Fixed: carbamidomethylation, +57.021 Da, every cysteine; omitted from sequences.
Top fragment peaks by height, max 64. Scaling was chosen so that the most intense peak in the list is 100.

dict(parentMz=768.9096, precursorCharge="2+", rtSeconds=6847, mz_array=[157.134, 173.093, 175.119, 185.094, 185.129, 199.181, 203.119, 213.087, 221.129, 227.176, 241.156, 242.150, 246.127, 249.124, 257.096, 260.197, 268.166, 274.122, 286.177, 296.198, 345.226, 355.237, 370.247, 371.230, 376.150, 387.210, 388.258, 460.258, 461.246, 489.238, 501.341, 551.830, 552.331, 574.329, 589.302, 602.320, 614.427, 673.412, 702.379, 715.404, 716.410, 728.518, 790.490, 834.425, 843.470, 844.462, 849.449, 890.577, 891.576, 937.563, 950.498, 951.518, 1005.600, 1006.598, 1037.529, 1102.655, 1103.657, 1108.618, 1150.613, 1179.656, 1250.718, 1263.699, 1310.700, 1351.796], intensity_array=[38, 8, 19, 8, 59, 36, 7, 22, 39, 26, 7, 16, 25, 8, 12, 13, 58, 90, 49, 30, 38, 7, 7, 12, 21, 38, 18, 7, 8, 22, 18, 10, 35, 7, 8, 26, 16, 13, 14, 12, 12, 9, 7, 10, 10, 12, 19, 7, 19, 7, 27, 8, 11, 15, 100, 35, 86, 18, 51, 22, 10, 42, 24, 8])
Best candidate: LCLISTFLEDGLR
Confidence: very high, 99%
Modifications: only the fixed ones
Formula: C68H113N17O21S
Monoisotopic mass: 1535.8018 Da
Mass error: +1.9 ppm
Backbone bonds with an ion: 9 of 12
From protein: Surfeit 4-like protein (Q2F649)
Species: Bombyx mori
Neutral mass: 1535.805 Da
Residues the ladder does not order: L1-C2, E9-D10, G11-L12
Labelled peaks: 175.119 is y1; 246.127 is a2; 274.122 is b2; 345.226 is y3; 387.210 is b3; 589.302 is y5; 702.379 is y6; 849.449 is y7; 950.498 is y8; 1037.529 is y9; 1150.613 is y10; 1263.699 is y11
Likely interfering peptide: LATFPDYLLIQLK (2+, m/z 767.95): 185.129 is b2; 260.197 is y2; 286.177 is b3; 388.258 is y3; 501.341 is y4; 614.427 is y5; 890.577 is y7; 1005.600 is y8; 1102.655 is y9

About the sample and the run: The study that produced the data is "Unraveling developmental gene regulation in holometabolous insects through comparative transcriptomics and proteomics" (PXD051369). The sample originates from Bombyx mori. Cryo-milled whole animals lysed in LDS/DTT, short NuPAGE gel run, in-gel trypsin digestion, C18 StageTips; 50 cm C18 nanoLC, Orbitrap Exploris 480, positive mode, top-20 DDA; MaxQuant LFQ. Proteins were digested with trypsin. MS2 spectra: HCD, acquired on Orbitrap Exploris 480.